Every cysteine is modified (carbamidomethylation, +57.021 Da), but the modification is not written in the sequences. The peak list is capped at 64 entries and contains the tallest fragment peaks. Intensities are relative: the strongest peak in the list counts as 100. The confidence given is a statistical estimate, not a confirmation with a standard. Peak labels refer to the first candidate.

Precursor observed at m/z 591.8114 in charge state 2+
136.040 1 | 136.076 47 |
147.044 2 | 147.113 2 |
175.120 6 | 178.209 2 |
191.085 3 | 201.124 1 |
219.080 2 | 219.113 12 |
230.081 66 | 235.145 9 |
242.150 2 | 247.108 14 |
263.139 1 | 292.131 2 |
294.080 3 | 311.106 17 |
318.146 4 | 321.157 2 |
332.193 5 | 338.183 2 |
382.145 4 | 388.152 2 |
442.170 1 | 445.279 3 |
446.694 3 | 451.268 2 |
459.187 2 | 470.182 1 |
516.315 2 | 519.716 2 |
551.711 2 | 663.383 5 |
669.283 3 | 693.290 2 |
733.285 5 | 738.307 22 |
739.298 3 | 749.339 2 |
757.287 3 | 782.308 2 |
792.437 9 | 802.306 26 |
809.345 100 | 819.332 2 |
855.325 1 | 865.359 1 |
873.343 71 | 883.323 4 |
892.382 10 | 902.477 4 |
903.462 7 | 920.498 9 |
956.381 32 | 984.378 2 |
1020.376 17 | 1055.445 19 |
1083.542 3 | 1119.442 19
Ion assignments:
y1+ 147.113
y3+ 332.193
y4+ 445.279
y5+ 516.315
y6+ 663.383
y9+ 1083.542
b2+ 263.139
y8-H2O+ 902.477
y8-NH3+ 903.462
a2+ 235.145
imm Y 136.076
Peptide call: VYQEFALGQK (prob. 0.99)
PTMs: none
Elemental formula: C55H83N13O16
Calculated mass: 1181.6081 Da
Matched intensity: 14%
Bonds covered: 7 of 9
Neutral mass: 1181.608 Da

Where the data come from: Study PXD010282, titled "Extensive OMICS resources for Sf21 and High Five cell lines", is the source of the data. Species listed for the study: Spodoptera frugiperda and Trichoplusia ni. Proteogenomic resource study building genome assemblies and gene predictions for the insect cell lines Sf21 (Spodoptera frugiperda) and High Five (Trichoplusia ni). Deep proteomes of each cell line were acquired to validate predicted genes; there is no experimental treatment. Conditions of this sample: strain: High Five; material: cells; extract: tryptic peptides, high pH reversed-phase prefractionated; method: MaxQuant Andromeda peak list, HCD FTMS. Protein cleavage by trypsin. These are deconvoluted peaks, so an ion of higher charge, the precursor included, can appear at its 1+ m/z.